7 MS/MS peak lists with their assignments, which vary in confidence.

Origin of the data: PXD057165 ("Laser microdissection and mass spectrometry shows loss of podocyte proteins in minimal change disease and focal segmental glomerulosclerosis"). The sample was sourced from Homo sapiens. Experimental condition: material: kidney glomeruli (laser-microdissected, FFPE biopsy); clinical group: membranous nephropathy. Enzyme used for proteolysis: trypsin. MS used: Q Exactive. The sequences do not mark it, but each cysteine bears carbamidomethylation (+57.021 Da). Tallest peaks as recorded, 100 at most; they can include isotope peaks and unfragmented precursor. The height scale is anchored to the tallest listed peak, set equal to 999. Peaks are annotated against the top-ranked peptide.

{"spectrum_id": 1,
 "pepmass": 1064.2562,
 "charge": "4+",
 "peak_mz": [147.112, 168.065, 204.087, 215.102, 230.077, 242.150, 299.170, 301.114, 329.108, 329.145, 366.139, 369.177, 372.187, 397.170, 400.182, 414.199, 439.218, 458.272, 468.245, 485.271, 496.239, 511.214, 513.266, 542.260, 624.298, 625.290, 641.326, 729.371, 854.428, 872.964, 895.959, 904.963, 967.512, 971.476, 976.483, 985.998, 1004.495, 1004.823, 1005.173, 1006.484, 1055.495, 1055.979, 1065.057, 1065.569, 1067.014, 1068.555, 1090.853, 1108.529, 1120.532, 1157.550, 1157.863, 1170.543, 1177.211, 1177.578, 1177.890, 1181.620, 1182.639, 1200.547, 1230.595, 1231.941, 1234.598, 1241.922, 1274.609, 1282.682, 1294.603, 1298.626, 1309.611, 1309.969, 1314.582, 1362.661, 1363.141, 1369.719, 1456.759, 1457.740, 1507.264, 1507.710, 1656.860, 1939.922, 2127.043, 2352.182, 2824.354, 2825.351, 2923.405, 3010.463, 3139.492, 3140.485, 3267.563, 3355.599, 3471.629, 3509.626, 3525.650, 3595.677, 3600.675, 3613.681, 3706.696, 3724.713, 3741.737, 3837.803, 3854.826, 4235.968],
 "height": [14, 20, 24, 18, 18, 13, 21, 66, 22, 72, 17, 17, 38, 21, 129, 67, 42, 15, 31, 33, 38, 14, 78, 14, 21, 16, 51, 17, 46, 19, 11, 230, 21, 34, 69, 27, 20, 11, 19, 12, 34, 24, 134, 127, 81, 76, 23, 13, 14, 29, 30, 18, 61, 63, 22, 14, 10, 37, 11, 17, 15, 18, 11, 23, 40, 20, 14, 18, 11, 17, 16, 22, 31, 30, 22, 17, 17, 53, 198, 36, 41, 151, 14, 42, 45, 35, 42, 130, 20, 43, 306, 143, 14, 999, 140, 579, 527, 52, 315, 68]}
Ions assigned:
y1 +K: 147.112
y3 +YE: 439.218
y7: 854.428
y8 +L: 967.512
y9 +T: 1068.555
y11 +TL: 1282.682
y12 +S: 1369.719
y13 +S: 1456.759
y15 +SL: 1656.860
y21: 2352.182
y24^2 +EQD: 1362.661
y25 +T: 2825.351
y30: 3355.599
y33 +SGN: 3613.681
y34 +Q: 3741.737
y35 +L: 3854.826
b2 +VD: 215.102
b3 +N: 329.145
b4 +A: 400.182
b5 +L: 513.266
b6 +Q: 641.326
y32-NH3: 3509.626
y33-H2O: 3595.677
y34-NH3: 3724.713
y35-NH3: 3837.803
b5-NH3: 496.239
b6-NH3: 624.298
a4: 372.187
a5: 485.271
int. DN: 230.077
int. LQ: 242.150
int. NAL: 299.170
int. DNA: 301.114
int. DNAL: 414.199
Match: VDNALQSGNSQESVTEQDSK[Methyl]DSTYSLSSTLTLSK[Methyl]ADYEK
Reliability: toss-up, 60%
Next best: VDNALQSGNSQESVTEQDSKD[Methyl]STYSLSSTLTLSK[Methyl]ADYEK - long shot, 10%; VDNALQSGNSQESVTE[Methyl]QDSKDSTYSLSSTLTLSK[Methyl]ADYEK - long shot, 5%; anything else - long shot, 25%

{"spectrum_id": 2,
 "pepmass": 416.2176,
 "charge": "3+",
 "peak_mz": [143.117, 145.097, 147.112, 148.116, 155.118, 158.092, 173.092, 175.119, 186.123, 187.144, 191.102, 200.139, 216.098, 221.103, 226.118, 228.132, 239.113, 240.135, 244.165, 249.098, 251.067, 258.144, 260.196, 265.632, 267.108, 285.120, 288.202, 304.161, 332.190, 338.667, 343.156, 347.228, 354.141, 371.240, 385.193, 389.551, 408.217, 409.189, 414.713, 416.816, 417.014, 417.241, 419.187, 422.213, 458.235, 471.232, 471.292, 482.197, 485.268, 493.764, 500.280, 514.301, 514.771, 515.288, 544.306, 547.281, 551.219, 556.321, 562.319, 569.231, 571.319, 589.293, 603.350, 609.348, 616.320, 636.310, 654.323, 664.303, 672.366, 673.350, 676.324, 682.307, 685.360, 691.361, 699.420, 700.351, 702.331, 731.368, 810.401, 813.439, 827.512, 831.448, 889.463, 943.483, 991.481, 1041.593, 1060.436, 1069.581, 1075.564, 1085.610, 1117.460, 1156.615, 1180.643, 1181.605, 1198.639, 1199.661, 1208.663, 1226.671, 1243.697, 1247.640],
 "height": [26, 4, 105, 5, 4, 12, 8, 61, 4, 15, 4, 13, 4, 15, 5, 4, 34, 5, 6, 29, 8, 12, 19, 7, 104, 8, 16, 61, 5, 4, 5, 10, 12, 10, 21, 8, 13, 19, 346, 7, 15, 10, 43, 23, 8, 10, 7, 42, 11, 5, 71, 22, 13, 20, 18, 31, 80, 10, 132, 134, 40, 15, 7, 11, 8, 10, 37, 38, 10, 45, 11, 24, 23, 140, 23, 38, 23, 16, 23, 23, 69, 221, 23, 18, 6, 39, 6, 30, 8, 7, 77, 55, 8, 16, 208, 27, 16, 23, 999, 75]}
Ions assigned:
y1 +R: 175.119
y2 +E: 304.161
y3 +N[Deamidated]: 419.187
y4 +K: 547.281
y5 +E: 676.324
y5^2: 338.667
b3 +RIT: 371.240
b3^2: 186.123
b4 +E: 500.280
b5 +A: 571.319
b8 +EKN[Deamidated]: 943.483
y1-NH3: 158.092
y4-NH3^2: 265.632
Match: RITEAEKN[Deamidated]ER
Reliability: very likely, 90%
Next best: nothing close
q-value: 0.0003; Order taken from the database: R1-T3

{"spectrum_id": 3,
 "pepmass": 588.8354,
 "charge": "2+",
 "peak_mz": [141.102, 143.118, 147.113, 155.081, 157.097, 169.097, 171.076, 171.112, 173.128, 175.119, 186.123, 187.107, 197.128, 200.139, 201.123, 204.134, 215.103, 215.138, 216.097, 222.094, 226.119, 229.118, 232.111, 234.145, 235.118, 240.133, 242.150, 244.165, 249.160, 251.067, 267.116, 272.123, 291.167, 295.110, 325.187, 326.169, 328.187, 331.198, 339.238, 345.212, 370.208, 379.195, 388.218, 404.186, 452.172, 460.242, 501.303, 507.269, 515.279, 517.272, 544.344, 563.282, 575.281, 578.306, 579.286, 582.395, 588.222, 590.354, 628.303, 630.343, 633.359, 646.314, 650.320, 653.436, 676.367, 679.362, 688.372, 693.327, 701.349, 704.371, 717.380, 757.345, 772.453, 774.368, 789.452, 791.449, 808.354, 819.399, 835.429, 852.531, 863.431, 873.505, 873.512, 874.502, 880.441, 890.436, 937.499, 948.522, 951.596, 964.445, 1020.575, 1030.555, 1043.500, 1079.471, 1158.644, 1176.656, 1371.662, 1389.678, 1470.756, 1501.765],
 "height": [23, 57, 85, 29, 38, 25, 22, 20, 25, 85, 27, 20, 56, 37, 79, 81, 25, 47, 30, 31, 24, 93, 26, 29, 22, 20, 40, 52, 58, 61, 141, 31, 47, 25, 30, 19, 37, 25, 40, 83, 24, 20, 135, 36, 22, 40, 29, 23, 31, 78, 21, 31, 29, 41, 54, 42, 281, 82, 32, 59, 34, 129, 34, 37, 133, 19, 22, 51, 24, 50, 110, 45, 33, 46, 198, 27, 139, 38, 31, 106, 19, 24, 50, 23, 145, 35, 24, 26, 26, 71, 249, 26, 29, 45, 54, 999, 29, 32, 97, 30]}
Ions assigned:
y1 +K: 147.113
y2 +G: 204.134
y3 +S: 291.167
y4 +P: 388.218
y5 +L: 501.303
y6 +E: 630.343
y7 +K[Methyl]: 772.453
y8 +T: 873.505
y9 +F: 1020.575
b2 +GV: 157.097
b6: 676.367
b7 +L: 789.452
b10 +PSG: 1030.555
y2-H2O: 186.123
y2-NH3: 187.107
y4-H2O: 370.208
y5-H2O^2: 242.150
b10-NH3^2: 507.269
prec: 1176.656
y8+i: 874.502
Match: GVFTK[Methyl]ELPSGK
Reliability: very likely, 90%
Next best: nothing close
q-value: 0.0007; Order taken from the database: G1-V2

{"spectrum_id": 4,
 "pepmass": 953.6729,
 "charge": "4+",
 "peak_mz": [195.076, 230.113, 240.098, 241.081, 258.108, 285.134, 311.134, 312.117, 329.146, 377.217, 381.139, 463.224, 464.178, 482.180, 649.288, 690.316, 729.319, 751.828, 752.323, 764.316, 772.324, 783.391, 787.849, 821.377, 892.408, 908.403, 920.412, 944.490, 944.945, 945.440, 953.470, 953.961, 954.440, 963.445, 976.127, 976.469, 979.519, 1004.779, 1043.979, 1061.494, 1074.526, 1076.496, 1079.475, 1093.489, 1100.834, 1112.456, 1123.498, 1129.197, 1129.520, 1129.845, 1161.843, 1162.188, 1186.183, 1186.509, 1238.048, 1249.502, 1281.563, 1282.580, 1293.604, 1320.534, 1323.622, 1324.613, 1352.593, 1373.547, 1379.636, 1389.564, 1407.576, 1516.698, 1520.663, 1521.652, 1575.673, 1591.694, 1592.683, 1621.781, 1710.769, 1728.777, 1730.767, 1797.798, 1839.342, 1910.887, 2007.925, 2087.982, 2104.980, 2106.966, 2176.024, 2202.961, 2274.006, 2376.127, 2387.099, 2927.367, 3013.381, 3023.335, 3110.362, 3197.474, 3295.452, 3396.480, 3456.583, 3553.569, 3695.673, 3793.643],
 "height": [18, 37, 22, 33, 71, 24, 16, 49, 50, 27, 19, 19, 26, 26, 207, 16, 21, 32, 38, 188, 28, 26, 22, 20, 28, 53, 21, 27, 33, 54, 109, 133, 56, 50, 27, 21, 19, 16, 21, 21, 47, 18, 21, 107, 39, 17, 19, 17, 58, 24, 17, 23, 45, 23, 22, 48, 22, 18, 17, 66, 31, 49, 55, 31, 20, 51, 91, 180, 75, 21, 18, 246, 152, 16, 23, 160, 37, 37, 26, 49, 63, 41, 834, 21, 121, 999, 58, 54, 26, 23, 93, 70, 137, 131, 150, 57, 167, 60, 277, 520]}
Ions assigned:
y5: 463.224
y7 +GE: 649.288
y8 +D: 764.316
y9 +K: 892.408
y10 +A: 963.445
y14: 1379.636
y14^2: 690.316
y15 +H: 1516.698
y17 +PD: 1728.777
y21: 2202.961
y22 +A: 2274.006
y23 +L: 2387.099
y29: 3023.335
y30 +S: 3110.362
y32 +GQ: 3295.452
y33 +T: 3396.480
y34^3 +S: 1161.843
b2 +QE: 258.108
b3 +A: 329.146
y10-H2O: 945.440
y17-H2O: 1710.769
y18-H3PO4: 1797.798
y19-H3PO4: 1910.887
y20-H3PO4: 2007.925
y21-H3PO4: 2104.980
y22-H3PO4: 2176.024
y24-H3PO4: 2376.127
y32-H3PO4: 3197.474
y35-H3PO4: 3456.583
b2-H2O: 240.098
b2-NH3: 241.081
b3-H2O: 311.134
b3-NH3: 312.117
b11-H2O: 1112.456
b12-H2O: 1249.502
b13-H2O: 1320.534
b14-H2O: 1407.576
b15-H2O: 1520.663
b16-H2O: 1591.694
a2: 230.113
Match: QEASTGQSPEDHASLAPPLS[Phospho]PDHSSLEAKDGESGGSR
Reliability: very likely, 90%
Next best: nothing close
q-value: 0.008; Order taken from the database: Q1-E2, G6-Q7, P9-S14, P17-S20, P21-D22, S24-E27, G31-E32, S33-R37

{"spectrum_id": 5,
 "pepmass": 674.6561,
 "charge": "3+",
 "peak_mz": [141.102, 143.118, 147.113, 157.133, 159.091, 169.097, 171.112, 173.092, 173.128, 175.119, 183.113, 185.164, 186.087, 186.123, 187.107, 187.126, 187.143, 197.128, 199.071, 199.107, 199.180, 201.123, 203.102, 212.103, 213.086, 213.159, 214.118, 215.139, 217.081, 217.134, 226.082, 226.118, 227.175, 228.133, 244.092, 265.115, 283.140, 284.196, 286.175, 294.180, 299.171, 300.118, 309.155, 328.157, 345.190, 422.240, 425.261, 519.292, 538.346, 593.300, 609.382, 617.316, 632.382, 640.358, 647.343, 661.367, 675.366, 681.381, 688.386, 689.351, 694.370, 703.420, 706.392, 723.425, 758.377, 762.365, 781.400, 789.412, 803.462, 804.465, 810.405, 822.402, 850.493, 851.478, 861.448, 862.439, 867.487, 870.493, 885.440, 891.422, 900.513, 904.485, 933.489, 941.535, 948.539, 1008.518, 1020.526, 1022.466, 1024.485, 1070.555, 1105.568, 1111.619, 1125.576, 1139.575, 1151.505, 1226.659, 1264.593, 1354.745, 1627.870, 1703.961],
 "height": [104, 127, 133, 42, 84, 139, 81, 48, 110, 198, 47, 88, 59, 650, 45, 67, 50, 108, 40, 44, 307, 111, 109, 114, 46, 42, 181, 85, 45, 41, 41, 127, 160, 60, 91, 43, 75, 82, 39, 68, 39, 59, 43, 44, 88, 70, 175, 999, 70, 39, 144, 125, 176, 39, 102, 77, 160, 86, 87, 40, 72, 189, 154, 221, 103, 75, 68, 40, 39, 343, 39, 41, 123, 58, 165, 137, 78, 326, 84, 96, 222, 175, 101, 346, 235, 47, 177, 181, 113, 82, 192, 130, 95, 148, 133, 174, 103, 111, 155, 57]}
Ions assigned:
y1 +K: 147.113
y5: 647.343
y7 +ED: 891.422
y8 +M: 1022.466
y9 +E: 1151.505
y10 +I: 1264.593
y11^2 +L: 689.351
y13^2 +EL: 810.405
b7: 758.377
imm(W): 159.091
Match: MGP[Oxidation]TELLIEMEDWK[Methyl]GDK
Reliability: long shot, 25%
Next best: M[Oxidation]GPTELLIEMEDWK[Methyl]GDK - long shot, 10%; anything else - likely, 65%

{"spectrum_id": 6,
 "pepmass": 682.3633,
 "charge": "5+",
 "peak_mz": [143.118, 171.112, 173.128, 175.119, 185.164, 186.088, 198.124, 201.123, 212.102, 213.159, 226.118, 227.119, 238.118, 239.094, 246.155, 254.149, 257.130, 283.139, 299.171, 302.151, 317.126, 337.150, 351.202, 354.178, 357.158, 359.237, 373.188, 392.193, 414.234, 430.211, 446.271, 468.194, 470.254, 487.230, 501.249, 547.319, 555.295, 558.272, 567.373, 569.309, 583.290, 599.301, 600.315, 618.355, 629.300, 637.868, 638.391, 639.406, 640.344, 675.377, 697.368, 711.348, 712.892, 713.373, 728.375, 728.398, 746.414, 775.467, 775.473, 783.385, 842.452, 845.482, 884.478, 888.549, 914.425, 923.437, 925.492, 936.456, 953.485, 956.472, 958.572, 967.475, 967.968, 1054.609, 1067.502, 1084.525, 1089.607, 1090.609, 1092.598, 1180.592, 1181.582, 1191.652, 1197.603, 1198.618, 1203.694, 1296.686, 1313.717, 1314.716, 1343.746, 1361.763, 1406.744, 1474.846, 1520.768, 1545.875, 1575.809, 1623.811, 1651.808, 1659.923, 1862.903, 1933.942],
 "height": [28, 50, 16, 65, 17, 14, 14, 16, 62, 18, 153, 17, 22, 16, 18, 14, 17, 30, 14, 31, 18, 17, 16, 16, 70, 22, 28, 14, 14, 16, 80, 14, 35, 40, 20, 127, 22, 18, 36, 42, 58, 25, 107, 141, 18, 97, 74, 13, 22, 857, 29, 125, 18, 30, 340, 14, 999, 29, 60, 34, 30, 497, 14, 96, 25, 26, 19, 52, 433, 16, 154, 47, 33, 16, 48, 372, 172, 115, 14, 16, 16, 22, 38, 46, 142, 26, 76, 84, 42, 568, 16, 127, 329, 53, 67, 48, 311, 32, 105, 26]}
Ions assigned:
y1 +R: 175.119
y4 +HK[Methyl]L: 567.373
y6 +HA: 775.467
y7 +L: 888.549
y10 +LSD: 1203.694
y11^2 +A: 637.868
y12 +S: 1361.763
y13 +L: 1474.846
y14 +A: 1545.875
y15 +N: 1659.923
b4: 414.234
b9: 884.478
b12 +VAH: 1191.652
b15 +VDD: 1520.768
b16 +M: 1651.808
b18 +PN: 1862.903
b19 +A: 1933.942
b19^2: 967.475
y12-H2O: 1343.746
b18-NH3^2: 923.437
a16: 1623.811
int. PNA: 283.139
int. NAL: 299.171
Match: KVADALTNAVAHVDDMPNALSALSDLHAHK[Methyl]LR
Reliability: very likely, 85%
Next best: anything else - long shot, 15%
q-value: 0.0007; Order taken from the database: K1-D4, A5-A9, V10-H12, V13-D15, L23-D25, H27-A28, H29-L31

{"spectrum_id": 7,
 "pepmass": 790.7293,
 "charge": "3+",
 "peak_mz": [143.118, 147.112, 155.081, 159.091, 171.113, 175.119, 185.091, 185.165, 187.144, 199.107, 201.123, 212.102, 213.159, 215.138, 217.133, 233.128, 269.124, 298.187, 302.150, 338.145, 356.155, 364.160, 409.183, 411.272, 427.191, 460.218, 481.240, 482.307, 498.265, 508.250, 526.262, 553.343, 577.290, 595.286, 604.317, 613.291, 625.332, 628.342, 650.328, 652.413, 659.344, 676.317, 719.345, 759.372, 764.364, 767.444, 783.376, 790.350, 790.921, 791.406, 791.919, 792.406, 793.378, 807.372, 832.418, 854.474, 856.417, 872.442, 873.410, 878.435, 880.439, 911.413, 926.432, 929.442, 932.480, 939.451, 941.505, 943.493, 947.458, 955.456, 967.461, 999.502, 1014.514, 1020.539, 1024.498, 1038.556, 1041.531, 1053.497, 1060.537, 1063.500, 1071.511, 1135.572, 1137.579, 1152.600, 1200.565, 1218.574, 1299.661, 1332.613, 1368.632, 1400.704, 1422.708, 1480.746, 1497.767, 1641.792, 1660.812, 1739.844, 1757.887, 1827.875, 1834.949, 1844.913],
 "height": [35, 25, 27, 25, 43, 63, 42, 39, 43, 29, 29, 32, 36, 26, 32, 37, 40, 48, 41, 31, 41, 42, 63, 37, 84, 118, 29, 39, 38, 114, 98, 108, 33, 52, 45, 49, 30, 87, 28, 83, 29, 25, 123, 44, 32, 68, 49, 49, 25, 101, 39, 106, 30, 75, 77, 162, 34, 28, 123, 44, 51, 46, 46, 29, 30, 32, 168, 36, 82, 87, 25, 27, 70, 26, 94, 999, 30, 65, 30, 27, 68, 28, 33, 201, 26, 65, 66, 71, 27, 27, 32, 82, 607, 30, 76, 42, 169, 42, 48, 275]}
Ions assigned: none
Match: no peptide assigned